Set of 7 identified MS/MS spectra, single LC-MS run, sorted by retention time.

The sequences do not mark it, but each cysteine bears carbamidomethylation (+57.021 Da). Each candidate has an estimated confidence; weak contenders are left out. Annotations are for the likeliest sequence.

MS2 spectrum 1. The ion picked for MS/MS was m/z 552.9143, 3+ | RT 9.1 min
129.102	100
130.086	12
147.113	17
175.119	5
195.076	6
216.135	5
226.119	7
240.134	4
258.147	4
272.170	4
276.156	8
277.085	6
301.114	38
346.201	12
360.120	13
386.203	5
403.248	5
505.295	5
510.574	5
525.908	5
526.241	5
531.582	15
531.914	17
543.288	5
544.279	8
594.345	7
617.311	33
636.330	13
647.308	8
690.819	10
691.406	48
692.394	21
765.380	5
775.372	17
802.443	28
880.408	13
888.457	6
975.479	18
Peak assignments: 147.11 [y1 +K]; 276.16 [y2 +E]; 505.30 [y4 +TK]; 636.33 [y5 +M]; 765.38 [y6 +E]; 880.41 [y7 +D]; 617.31 [y10++ +PQK]; 690.82 [y11++ +M(ox)]; 277.09 [b2 +M(ox)E]; 129.10 [y1-H2O]; 130.09 [y1-NH3]; 258.15 [y2-H2O]; 360.12 [b3-CH4SO]; 531.58 [prec-CH4SO+++]; 531.91 [prec-CH4SO+++ M+1]
Peptide call: M(ox)EM(ox)PQKDEMTKEK
Conf.: 99%
Close rivals: none

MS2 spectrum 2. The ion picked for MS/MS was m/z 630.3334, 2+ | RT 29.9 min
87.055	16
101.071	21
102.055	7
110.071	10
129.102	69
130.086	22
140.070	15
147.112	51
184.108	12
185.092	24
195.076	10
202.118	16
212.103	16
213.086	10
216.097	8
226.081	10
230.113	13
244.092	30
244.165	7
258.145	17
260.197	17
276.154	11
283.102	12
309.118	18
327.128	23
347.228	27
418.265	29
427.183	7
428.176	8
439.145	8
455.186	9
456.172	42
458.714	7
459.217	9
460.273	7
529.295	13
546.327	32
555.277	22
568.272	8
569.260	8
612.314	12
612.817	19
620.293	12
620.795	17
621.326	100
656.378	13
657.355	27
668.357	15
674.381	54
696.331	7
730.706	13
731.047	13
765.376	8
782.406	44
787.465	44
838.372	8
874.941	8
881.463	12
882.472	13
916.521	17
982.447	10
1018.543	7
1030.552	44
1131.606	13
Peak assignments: 147.11 [y1 +K]; 260.20 [y2 +L]; 347.23 [y3 +S]; 418.27 [y4 +A]; 546.33 [y5 +Q]; 674.38 [y6 +Q]; 787.47 [y7 +L]; 1030.55 [y9 +NE]; 1131.61 [y10 +T]; 230.11 [b2 +QT]; 129.10 [y1-H2O]; 130.09 [y1-NH3]; 529.30 [y5-NH3]; 656.38 [y6-H2O]; 657.36 [y6-NH3]; 212.10 [b2-H2O]; 213.09 [b2-NH3]; 327.13 [b3-NH3]; 455.19 [b4-H2O]; 456.17 [b4-NH3]; 568.27 [b5-H2O]; 569.26 [b5-NH3]; 696.33 [b6-H2O]; 101.07 [a1]; 202.12 [a2]; 621.33 [prec-H2O++]; 216.10 [int TN]; 226.08 [int NE-H2O]; 244.09 [int NE]; 87.06 [imm N]; 102.06 [imm E]
Peptide call: QTNELQQASLK
Conf.: 99%
Close rivals: none

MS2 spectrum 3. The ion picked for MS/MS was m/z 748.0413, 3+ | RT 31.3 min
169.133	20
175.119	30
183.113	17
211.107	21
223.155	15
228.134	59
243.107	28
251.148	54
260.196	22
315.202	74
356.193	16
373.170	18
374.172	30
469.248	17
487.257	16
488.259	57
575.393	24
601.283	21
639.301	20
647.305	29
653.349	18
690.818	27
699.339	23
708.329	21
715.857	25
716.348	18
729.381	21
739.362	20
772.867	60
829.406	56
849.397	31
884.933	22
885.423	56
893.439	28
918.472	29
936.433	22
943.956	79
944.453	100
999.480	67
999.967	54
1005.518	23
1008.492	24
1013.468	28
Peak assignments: 260.20 [y2 +LK]; 1005.52 [y9]; 772.87 [y14++]; 829.41 [y15++ +L]; 893.44 [y16++ +Q]; 943.96 [y17++ +T]; 228.13 [b2 +IN]; 356.19 [b3 +Q]; 884.93 [y16-NH3++]; 999.48 [y18-NH3++]; 211.11 [b2-NH3]; 944.45 [y17++ M+1]
Peptide call: INQTQLNSSNHSSLNSQELK
Conf.: 90%
Close rivals: none

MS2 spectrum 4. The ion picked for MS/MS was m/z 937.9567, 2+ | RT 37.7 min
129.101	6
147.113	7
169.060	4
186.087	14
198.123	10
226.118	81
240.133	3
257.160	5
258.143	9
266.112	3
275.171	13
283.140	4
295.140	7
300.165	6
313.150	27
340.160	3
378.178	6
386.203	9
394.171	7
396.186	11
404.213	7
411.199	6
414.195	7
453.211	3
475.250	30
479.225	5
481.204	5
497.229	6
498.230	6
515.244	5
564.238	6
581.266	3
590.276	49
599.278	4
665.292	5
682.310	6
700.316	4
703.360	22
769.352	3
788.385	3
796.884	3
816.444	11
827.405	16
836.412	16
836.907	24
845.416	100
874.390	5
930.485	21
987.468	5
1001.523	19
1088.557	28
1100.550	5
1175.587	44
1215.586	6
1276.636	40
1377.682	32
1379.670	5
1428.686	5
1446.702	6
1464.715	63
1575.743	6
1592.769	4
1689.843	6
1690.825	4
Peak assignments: 147.11 [y1 +K]; 275.17 [y2 +Q]; 404.21 [y3 +E]; 475.25 [y4 +A]; 590.28 [y5 +D]; 703.36 [y6 +I]; 816.44 [y7 +L]; 930.49 [y8 +N]; 1001.52 [y9 +A]; 1088.56 [y10 +S]; 1175.59 [y11 +S]; 1276.64 [y12 +T]; 1377.68 [y13 +T]; 1464.72 [y14 +S]; 1592.77 [y15 +Q]; 796.88 [y15++]; 845.42 [y16++ +P]; 186.09 [b2 +AN]; 283.14 [b3 +P]; 411.20 [b4 +Q]; 498.23 [b5 +S]; 599.28 [b6 +T]; 874.39 [b9 +TSS]; 129.10 [y1-H2O]; 257.16 [y2-H2O]; 258.14 [y2-NH3]; 386.20 [y3-H2O]; 1446.70 [y14-H2O]; 1575.74 [y15-NH3]; 836.41 [y16-H2O++]; 836.91 [y16-NH3++]; 169.06 [b2-NH3]; 266.11 [b3-NH3]; 394.17 [b4-NH3]; 481.20 [b5-NH3]; 581.27 [b6-H2O]; 682.31 [b7-H2O]; 769.35 [b8-H2O]; 198.12 [int PQ-CO]; 226.12 [int PQ]; 295.14 [int PQS-H2O]; 313.15 [int PQS]; 340.16 [int NPQ]; 414.20 [int PQST]; 515.24 [int PQSTT]
Peptide call: ANPQSTTSSANLIDAEQK
Conf.: 99%
Close rivals: none

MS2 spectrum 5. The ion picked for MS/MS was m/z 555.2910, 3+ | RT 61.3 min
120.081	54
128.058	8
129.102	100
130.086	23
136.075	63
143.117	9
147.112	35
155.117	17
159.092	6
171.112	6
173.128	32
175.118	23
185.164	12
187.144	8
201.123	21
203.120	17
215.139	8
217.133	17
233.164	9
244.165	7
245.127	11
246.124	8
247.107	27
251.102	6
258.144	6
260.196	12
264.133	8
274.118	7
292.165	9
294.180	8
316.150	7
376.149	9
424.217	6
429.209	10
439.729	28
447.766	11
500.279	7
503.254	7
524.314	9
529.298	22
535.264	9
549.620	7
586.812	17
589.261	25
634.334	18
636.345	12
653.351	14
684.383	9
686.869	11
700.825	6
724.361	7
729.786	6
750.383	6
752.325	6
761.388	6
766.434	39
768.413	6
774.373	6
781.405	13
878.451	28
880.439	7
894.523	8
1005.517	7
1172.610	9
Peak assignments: 147.11 [y1 +K]; 260.20 [y2 +L]; 653.35 [y5 +ETY]; 766.43 [y6 +L]; 894.52 [y7 +K]; 447.77 [y7++]; 529.30 [y8++ +Y]; 1172.61 [y9 +D]; 586.81 [y9++]; 636.35 [y10++ +V]; 686.87 [y11++ +T]; 129.10 [y1-H2O]; 130.09 [y1-NH3]; 274.12 [b2-H2O]; 376.15 [b3-NH3]; 589.26 [b5-H2O]; 752.33 [b6-H2O]; 264.13 [a2]; 549.62 [prec-NH3+++]; 316.15 [int TVD]; 136.08 [imm Y]
Peptide call: QYTVDYKLETYLK
Conf.: 99%
Close rivals: none

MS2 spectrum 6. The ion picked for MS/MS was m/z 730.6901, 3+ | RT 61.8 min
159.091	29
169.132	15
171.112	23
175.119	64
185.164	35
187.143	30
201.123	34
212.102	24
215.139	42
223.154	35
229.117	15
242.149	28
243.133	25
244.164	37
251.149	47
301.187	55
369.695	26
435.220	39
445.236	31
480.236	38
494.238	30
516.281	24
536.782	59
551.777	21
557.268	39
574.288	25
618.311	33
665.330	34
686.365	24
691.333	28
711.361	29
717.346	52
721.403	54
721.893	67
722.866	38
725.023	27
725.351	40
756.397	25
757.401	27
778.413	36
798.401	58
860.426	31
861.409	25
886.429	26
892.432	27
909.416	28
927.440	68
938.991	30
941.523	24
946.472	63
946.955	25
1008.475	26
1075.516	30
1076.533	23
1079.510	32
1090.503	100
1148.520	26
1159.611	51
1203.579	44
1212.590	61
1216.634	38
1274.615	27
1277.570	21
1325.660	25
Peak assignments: 435.22 [y4]; 711.36 [y6 +YI]; 798.40 [y7 +S]; 927.44 [y8 +E]; 1090.50 [y9 +Y]; 1203.58 [y10 +L]; 1274.62 [y11 +A]; 557.27 [b5]; 756.40 [b7 +KA]; 494.24 [b9++ +CA]; 909.42 [y8-H2O]; 1008.48 [y18-H2O++]; 369.70 [b7-H2O++]; 725.02 [prec-NH3+++]; 725.35 [prec-NH3+++ M+1]
Peptide call: RGDLDKACALYESYINSSK
Conf.: 99%
Close rivals: none

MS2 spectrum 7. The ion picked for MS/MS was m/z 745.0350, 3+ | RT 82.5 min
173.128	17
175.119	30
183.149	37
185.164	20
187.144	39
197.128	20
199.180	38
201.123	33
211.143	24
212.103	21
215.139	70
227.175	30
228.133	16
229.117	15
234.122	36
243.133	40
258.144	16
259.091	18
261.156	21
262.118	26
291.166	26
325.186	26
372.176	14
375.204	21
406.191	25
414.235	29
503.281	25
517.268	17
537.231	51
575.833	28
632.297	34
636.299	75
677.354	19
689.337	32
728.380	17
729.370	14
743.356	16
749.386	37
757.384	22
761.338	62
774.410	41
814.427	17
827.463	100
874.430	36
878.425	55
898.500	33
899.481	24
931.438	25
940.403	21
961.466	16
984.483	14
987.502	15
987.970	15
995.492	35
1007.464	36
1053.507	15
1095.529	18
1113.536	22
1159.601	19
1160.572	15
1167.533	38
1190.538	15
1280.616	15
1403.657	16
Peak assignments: 291.17 [y3 +SGK]; 406.19 [y4 +D]; 537.23 [y5 +M]; 636.30 [y6 +V]; 749.39 [y7 +I]; 878.43 [y8 +E]; 1007.46 [y9 +E]; 243.13 [b2 +EL]; 1113.54 [b9]; 1095.53 [b9-H2O]; 215.14 [a2]; 372.18 [int LEE]
Peptide call: ELNQEKLEELEEIVMDSGK
Conf.: 99%
Close rivals: none

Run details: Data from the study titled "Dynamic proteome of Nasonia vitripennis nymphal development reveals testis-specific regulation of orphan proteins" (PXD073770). Taxon: Nasonia vitripennis. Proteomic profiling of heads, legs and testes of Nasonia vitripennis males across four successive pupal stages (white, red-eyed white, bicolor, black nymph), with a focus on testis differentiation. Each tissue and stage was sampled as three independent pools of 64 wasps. For digestion, trypsin was used. Spectra from Q Exactive HF.